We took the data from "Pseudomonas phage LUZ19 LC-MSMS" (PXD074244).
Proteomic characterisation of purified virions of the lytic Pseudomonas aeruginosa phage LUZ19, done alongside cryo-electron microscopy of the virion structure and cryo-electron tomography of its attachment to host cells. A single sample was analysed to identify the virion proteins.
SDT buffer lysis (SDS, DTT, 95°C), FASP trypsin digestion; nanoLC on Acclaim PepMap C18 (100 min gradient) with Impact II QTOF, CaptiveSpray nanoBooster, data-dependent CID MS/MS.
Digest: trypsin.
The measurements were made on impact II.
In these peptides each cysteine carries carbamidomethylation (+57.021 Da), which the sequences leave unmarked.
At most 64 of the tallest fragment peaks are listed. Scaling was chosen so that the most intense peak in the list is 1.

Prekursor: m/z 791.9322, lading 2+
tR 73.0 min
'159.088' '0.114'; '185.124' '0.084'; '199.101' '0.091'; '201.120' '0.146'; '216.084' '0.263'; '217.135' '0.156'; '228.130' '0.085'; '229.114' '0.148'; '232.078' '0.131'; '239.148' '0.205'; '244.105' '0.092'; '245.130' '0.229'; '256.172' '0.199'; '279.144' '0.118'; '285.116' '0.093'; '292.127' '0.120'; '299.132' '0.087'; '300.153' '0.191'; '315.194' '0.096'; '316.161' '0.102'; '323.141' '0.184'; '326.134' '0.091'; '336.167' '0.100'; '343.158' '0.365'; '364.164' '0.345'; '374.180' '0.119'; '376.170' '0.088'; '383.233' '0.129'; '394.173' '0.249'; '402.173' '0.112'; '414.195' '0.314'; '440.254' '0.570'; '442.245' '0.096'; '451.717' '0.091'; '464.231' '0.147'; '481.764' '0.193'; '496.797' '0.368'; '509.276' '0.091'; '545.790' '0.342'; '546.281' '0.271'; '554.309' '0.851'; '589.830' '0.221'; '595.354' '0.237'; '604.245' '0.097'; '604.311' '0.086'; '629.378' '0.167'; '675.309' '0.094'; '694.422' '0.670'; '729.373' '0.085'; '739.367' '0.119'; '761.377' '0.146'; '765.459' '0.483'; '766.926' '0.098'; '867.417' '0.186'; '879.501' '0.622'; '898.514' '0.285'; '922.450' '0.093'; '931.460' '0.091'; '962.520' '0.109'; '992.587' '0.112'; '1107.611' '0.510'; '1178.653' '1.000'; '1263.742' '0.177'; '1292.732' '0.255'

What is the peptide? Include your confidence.
VRPELVANLDALMAA
Reliability: confident
Also possible: -

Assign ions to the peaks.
{"b5+": 595.354, "b6+": 694.422, "b7+": 765.459, "b7++": 383.233, "b8+": 879.501, "b8++": 440.254, "b9+": 992.587, "b9++": 496.797, "b10+": 1107.611, "b10++": 554.309, "b11+": 1178.653, "b11++": 589.830, "b2-NH3+": 239.148, "b10-NH3++": 545.790, "internal-LM-CO": 217.135, "internal-LM": 245.130, "internal-LDA": 300.153, "internal-NLD": 343.158, "internal-ANLD": 414.195}